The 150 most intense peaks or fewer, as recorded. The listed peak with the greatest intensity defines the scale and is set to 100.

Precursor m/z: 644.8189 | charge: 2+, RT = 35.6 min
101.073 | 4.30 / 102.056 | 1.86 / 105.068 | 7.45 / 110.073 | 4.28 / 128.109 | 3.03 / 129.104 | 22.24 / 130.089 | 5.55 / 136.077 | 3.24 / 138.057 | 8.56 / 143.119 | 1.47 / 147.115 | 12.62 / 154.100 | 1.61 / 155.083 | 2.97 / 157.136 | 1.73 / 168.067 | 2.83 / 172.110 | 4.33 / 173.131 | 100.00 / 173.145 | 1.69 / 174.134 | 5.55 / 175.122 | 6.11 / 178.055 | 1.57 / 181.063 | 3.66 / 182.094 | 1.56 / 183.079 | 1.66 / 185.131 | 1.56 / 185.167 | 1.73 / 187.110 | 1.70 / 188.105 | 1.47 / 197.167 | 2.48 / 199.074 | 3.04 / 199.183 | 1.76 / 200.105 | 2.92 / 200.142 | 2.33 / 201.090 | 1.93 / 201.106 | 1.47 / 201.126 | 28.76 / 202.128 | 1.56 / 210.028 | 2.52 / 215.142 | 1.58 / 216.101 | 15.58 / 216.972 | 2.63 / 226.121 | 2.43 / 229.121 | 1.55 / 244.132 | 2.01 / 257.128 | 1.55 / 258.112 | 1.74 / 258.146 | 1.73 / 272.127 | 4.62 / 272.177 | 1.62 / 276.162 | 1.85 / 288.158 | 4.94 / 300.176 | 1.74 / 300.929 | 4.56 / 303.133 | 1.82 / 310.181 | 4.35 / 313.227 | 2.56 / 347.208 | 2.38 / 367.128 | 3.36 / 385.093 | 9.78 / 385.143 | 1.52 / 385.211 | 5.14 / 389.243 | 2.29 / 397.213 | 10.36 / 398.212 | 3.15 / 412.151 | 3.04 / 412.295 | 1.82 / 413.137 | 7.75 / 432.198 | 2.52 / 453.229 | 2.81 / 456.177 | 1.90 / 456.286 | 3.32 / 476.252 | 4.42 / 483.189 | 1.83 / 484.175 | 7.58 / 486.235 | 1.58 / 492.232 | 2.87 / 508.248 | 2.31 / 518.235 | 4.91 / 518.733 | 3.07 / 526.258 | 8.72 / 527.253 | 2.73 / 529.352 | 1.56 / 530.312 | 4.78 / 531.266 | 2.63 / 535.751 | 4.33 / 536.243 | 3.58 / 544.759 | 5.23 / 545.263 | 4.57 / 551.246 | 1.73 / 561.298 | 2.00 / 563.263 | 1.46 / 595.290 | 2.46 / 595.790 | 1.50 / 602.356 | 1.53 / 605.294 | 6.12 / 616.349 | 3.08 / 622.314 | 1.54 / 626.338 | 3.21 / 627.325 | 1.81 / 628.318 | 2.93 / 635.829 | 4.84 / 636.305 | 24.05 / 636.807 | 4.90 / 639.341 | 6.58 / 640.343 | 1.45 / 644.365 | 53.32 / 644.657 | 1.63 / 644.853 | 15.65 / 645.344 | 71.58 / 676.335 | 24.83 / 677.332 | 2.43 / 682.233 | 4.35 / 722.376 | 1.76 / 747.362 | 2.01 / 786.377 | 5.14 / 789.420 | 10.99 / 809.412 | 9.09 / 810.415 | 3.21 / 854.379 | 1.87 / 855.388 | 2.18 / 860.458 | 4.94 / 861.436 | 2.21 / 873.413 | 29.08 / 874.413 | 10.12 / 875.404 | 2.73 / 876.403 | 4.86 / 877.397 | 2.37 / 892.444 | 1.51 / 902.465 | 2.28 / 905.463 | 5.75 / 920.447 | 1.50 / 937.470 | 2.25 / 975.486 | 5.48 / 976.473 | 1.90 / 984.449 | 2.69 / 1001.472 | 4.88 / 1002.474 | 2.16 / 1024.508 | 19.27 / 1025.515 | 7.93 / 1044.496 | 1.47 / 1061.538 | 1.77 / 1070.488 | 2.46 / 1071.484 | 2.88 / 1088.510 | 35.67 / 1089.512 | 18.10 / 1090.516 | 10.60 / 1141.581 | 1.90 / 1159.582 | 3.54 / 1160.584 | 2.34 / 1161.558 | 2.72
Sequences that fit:
- SISQSM[+15.9949]IESYK (99%)
PTMs: oxidation on M6 | Molecular formula: C54H89N13O21S | Precursor mass error: +16.7 ppm | Cleavages seen: 9 of 10 | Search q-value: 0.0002 | Neutral mass: 1287.623 Da | Stretches of unproven order: S1-I2
Peaks accounted for: 147.115: y1, 310.181: y2, 397.213: y3, 526.258: y4, 639.341: y5, 786.377: y6, 873.413: y7, 1001.472: y8, 1088.510: y9, 544.759: y9^2, 201.126: b2, 288.158: b3, 129.104: y1-18, 130.089: y1-17, 508.248: y4-18, 622.314: y5-17, 722.376: y6-64, 809.412: y7-64, 937.470: y8-64, 984.449: y8-17, 492.232: y8-18^2, 1024.508: y9-64, 1070.488: y9-18, 1071.484: y9-17, 535.751: y9-18^2, 536.243: y9-17^2, 173.131: a2, 636.305: precursor-17^2, 188.105: int SQ-28, 216.101: int SQ, 303.133: int SQS, 101.073: Q immonium, 102.056: E immonium, 136.077: Y immonium, 174.134: a2 iso1, 202.128: b2 iso1, 545.263: y9^2 iso1, 636.807: precursor-17^2 iso1, 640.343: y5 iso1, 810.415: y7-64 iso1, 874.413: y7 iso1, 1002.474: y8 iso1, 1025.515: y9-64 iso1, 1089.512: y9 iso1, 1090.516: y9 iso2

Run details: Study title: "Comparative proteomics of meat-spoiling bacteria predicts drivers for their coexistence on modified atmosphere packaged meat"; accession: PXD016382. Sample details: material: bacterial cells; medium: meat simulation medium; time: exponential growth phase. Proteolysis was carried out with trypsin. Mass spectrometer Q Exactive HF-X, fragmentation HCD.